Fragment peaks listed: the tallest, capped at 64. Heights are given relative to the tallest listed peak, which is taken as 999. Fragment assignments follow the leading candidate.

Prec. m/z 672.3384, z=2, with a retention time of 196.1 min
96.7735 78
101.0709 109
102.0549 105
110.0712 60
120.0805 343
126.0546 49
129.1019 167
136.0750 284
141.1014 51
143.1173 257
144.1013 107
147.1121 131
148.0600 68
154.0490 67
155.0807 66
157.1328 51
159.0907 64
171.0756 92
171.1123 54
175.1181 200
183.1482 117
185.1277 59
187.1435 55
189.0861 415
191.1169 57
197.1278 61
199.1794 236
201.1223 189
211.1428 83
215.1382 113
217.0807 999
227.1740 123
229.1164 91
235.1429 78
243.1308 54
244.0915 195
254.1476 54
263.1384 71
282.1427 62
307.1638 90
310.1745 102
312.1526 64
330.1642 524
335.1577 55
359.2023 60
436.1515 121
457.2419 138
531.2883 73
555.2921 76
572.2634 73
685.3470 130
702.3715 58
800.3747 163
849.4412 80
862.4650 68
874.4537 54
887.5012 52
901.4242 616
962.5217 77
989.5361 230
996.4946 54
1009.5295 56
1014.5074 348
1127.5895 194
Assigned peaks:
217.0807 → b2
901.4242 → y7
330.1642 → b3
189.0861 → a2
1014.5074 → y8
120.0805 → immonium F
136.0750 → immonium Y
199.1794 → int. LL-CO
1127.5895 → y9
201.1223 → int. DL-CO
129.1019 → y1-H2O
800.3747 → y6
457.2419 → y3
147.1121 → y1
685.3470 → y5
227.1740 → int. LL
215.1382 → int. LT
102.0549 → immonium E
310.1745 → y2
229.1164 → int. DL
555.2921 → y9-H2O++
572.2634 → y4
312.1526 → b3-H2O
197.1278 → int. LT-H2O
187.1435 → int. LT-CO
996.4946 → y8-H2O
243.1308 → int. EL
Leading candidate: SELLTDLDFYK [almost certain, 99%]
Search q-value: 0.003
Measured neutral mass: 1342.662 Da

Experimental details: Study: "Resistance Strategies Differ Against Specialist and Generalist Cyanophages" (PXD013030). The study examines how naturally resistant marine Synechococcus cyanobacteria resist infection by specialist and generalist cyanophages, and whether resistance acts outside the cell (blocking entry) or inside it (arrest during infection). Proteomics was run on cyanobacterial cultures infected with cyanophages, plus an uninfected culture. The peptides result from digestion with trypsin. MS/MS on Q Exactive, fragmentation by HCD.